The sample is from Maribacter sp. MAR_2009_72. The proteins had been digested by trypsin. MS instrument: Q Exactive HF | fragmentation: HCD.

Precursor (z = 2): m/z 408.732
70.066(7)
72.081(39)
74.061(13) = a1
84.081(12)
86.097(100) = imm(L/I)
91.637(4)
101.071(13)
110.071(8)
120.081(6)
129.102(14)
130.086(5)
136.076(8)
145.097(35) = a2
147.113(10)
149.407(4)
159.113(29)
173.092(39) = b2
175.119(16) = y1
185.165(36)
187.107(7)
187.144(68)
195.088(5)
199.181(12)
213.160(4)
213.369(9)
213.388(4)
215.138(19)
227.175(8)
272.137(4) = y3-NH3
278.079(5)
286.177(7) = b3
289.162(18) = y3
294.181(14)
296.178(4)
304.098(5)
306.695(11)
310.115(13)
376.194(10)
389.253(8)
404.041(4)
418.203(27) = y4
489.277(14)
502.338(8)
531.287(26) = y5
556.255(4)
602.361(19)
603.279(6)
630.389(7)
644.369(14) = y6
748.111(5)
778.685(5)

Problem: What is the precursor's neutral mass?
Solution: 815.449 Da, calculated as (m/z − 1.00728) × 2.

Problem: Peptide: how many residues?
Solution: A total of 8 residues.

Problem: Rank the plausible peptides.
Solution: TALLEGGR
How sure: 99%

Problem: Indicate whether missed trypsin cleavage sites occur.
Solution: None present.

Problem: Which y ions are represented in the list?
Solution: y1, y3, y4, y5 and y6.